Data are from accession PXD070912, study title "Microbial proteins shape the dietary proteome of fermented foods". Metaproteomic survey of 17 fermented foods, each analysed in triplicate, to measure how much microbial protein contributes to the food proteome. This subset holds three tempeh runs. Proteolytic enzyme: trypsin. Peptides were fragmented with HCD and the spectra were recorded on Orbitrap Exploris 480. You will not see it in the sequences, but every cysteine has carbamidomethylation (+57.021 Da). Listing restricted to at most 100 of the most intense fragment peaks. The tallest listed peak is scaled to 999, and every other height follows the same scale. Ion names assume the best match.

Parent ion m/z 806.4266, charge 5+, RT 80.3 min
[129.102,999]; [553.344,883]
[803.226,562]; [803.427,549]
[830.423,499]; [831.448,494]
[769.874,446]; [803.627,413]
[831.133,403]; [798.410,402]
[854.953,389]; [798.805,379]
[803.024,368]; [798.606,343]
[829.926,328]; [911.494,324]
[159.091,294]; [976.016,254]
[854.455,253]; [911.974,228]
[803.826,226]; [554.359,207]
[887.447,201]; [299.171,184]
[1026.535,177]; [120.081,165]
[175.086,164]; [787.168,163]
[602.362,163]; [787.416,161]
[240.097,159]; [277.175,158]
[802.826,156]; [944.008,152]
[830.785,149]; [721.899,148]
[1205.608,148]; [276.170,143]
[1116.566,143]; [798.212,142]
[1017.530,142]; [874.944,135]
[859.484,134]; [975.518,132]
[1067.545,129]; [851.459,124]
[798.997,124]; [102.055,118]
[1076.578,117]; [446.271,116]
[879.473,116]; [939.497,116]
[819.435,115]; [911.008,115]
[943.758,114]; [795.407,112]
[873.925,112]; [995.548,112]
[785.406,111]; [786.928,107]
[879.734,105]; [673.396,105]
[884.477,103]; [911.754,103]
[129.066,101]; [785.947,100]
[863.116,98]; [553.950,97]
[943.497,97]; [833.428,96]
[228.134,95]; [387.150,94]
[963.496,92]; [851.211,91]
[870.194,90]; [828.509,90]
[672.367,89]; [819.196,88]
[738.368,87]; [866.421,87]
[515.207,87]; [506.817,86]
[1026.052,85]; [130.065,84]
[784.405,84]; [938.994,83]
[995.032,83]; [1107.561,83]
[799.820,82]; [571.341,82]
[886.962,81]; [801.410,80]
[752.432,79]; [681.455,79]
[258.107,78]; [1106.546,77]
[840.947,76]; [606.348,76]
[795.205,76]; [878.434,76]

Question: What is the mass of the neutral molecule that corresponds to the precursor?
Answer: 4027.097 Da; that is (m/z − 1.00728) times 5.

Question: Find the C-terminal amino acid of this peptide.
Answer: Arginine [R].

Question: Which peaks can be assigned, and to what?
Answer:
553.344 → y5
277.175 → y5(2+)
828.509 → y7
506.817 → y9(2+)
571.341 → y10(2+)
672.367 → y12(2+)
721.899 → y13(2+)
785.947 → y14(2+)
859.484 → y15(2+)
606.348 → y16(3+)
995.032 → y18(2+)
1076.578 → y19(2+)
830.785 → y22(3+)
258.107 → b2
387.150 → b3
515.207 → b4
884.477 → b7
769.874 → b13(2+)
874.944 → b15(2+)
938.994 → b16(2+)
1106.546 → b19(2+)
1067.545 → b28(3+)
1116.566 → b29(3+)
240.097 → b2-H2O
738.368 → b6-H2O
866.421 → b15-NH3(2+)
102.055 → a1
802.826 → p-H2O(5+)
803.024 → p-NH3(5+)
120.081 → Imm-F
803.226 → p-NH3(5+) iso1
803.427 → p-NH3(5+) iso2
803.627 → p-NH3(5+) iso3
939.497 → b16(2+) iso1

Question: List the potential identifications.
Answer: (ac)-SQEQLKKPQGEQDPIKYGDVFKVSDELAFKPIAPR - 0.99

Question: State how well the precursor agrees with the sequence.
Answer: A theoretical m/z of 806.4284 puts the error at -2.2 ppm.